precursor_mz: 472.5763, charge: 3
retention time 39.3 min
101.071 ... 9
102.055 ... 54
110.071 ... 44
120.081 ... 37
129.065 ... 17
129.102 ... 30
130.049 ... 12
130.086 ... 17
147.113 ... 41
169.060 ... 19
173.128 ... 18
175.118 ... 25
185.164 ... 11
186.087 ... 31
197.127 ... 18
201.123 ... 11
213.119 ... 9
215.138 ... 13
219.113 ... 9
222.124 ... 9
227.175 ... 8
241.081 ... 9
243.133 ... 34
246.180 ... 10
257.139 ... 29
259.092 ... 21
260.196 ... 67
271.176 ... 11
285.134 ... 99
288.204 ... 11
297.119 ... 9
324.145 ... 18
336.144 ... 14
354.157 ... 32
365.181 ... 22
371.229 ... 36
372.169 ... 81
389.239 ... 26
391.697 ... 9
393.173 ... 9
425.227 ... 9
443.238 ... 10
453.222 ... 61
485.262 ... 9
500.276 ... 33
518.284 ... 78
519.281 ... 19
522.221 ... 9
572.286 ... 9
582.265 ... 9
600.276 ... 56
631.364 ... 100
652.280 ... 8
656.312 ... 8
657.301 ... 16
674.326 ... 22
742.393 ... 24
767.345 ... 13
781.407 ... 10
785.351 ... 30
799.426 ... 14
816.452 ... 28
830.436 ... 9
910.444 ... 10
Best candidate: HFSVEGQLEELK
Match confidence: near certain, 99%
Lower-ranked matches: nothing close
Formula: C63H98N16O21 | Monoisotopic mass: 1414.7092 Da | Precursor error: -1.5 ppm | Backbone bonds with an ion: 9 of 11 | Precursor neutral mass: 1414.707 Da
Assigned peaks: imm. Q at 101.071; imm. E at 102.055; imm. H at 110.071; imm. F at 120.081; y1-H2O at 129.102; y1-NH3 at 130.086; y1 at 147.113; int GQ at 186.087; int LE-CO at 215.138; int EE-H2O at 241.081; int LE at 243.133; a2 at 257.139; int EE at 259.092; y2 at 260.196; b2 at 285.134; b3-H2O at 354.157; y3-H2O at 371.229; b3 at 372.169; y3 at 389.239; b4-H2O at 453.222; int LEEL at 485.262; y4-H2O at 500.276; y4 at 518.284; a5 at 572.286; b5-H2O at 582.265; b5 at 600.276; y5 at 631.364; b6 at 657.301; y6-NH3 at 742.393; b7-H2O at 767.345; b7 at 785.351; y7-NH3 at 799.426; y7 at 816.452

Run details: Sample conditions: run type: standard. Frag. method: HCD. Sample: chemically synthesised peptides.